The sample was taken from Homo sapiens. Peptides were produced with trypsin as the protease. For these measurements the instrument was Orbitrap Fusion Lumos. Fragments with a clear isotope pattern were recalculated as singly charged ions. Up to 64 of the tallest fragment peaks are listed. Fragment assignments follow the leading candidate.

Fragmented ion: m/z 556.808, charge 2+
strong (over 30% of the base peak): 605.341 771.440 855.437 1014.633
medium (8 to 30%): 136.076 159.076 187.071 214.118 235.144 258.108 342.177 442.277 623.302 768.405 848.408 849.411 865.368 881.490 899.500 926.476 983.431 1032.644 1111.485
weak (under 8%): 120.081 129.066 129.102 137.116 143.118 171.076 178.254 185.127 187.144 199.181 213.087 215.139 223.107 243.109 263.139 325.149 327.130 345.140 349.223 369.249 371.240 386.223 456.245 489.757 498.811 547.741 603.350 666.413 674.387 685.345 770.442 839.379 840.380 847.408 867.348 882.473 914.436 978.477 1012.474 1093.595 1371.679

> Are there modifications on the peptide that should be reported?
Yes, this peptide has a heavy SILAC label on R10.

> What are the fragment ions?
185.127 y1 +R[Label:13C(6)15N(4)], 369.249 y3 +AI, 603.350 y5 +SF, 674.387 y6 +A, 771.440 y7 +P, 386.223 y7^2, 899.500 y8 +Q, 214.118 b2 +VN, 342.177 b3 +Q, 881.490 y8-18, 882.473 y8-17, 325.149 b3-17, 120.081 imm. F

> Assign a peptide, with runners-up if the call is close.
VNQPASFAIR[Label:13C(6)15N(4)]
Conf.: near certain, 99%

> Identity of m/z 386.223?
m/z 386.223, ion y7^2, the last 7 residues (PASFAIR), charge 2+.